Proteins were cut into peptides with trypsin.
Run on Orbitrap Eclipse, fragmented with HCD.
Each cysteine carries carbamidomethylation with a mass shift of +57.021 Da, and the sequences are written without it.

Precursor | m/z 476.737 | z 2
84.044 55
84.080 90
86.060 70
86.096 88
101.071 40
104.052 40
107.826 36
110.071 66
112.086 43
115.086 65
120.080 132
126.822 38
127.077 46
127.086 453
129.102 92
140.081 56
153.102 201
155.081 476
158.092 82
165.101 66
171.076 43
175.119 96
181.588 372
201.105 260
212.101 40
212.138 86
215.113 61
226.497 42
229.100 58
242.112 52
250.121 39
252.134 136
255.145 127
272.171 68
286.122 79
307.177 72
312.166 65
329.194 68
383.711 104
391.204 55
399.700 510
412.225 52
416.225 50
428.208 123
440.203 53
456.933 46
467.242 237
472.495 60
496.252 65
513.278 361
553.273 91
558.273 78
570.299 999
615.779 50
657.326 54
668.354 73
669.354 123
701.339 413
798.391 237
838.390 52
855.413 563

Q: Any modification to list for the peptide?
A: No, nothing to report.

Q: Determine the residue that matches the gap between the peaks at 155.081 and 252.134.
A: Peak-to-peak difference 97.053; matches proline (P), residue mass 97.053.

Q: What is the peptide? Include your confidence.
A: PGPMGPSGPR [0.99]

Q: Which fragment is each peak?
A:
175.12  y1
272.17  y2
329.19  y3
416.23  y4
513.28  y5
570.30  y6
701.34  y7
798.39  y8
399.70  y8(2+)
855.41  y9
428.21  y9(2+)
155.08  b2
252.13  b3
158.09  y1-17
255.15  y2-17
312.17  y3-17
496.25  y5-17
553.27  y6-17
838.39  y9-17
127.09  a2
201.11  internal-PM-28
229.10  internal-PM
242.11  internal-GPS
286.12  internal-GPM
104.05  M immonium
112.09  R-17 immonium

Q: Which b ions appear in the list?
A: b2 and b3.

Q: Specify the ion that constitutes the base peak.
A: At m/z 570.299: y6, corresponding to the last 6 residues (GPSGPR), charge 1+.

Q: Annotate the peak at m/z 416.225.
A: You are looking at y4 at m/z 416.225, which corresponds to the last 4 residues (SGPR), charge 1+.